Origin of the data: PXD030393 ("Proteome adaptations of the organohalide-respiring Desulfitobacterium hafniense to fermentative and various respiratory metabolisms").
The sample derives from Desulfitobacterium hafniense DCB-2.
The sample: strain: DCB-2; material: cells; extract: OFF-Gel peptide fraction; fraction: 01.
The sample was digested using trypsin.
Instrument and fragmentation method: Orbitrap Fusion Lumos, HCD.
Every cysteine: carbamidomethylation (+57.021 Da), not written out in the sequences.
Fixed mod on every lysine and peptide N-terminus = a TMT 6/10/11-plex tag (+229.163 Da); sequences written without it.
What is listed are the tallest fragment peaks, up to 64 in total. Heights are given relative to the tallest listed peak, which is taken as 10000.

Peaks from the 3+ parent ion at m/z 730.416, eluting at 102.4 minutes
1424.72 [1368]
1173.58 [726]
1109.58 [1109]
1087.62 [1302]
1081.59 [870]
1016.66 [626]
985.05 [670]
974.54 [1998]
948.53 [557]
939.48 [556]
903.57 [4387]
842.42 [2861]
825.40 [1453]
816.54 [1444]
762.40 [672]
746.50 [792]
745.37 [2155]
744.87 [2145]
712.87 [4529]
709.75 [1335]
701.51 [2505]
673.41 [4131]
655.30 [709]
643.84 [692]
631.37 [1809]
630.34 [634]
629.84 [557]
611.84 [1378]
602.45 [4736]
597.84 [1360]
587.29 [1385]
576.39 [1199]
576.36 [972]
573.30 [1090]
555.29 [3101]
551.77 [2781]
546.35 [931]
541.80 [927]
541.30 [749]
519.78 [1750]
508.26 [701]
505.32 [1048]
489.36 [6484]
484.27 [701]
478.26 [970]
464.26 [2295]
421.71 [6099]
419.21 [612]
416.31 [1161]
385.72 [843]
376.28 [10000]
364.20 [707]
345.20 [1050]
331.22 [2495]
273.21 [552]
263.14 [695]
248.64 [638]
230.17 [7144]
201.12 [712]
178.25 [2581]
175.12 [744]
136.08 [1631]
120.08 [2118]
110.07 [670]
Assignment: DRPEDIM(ox)AISDVLLK 99%
Modifications: oxidation on M7; Elemental formula: C90[13C]8H167N21[15N]2O30S; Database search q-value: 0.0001; Protein: PAS modulated sigma54 specific transcriptional regulator, Fis family (Dhaf_0604, B8FV24); Position in protein: 328-342; Residues whose order the peaks leave open: R2-E4
What each peak is:
1424.72 [1368] b11-64
1173.58 [726] b8
1109.58 [1109] b8-64
1087.62 [1302] n/a
1081.59 [870] n/a
1016.66 [626] y7
985.05 [670] n/a
974.54 [1998] n/a
948.53 [557] n/a
939.48 [556] n/a
903.57 [4387] y6
842.42 [2861] b5
825.40 [1453] b5-17
816.54 [1444] y5
762.40 [672] n/a
746.50 [792] n/a
745.37 [2155] b11^2+ isotope
744.87 [2145] b11^2+
712.87 [4529] n/a
709.75 [1335] n/a
701.51 [2505] y4
673.41 [4131] n/a
655.30 [709] n/a
643.84 [692] b9^2+
631.37 [1809] n/a
630.34 [634] n/a
629.84 [557] n/a
611.84 [1378] n/a
602.45 [4736] y3
597.84 [1360] n/a
587.29 [1385] b8^2+
576.39 [1199] n/a
576.36 [972] n/a
573.30 [1090] n/a
555.29 [3101] n/a
551.77 [2781] b7^2+
546.35 [931] n/a
541.80 [927] n/a
541.30 [749] n/a
519.78 [1750] n/a
508.26 [701] n/a
505.32 [1048] n/a
489.36 [6484] y2
484.27 [701] b2-17
478.26 [970] b6^2+
464.26 [2295] n/a
421.71 [6099] b5^2+
419.21 [612] n/a
416.31 [1161] n/a
385.72 [843] n/a
376.28 [10000] y1
364.20 [707] b4^2+
345.20 [1050] b1
331.22 [2495] n/a
273.21 [552] n/a
263.14 [695] n/a
248.64 [638] n/a
230.17 [7144] intact tag
201.12 [712] IS internal
178.25 [2581] n/a
175.12 [744] n/a
136.08 [1631] n/a
120.08 [2118] n/a
110.07 [670] n/a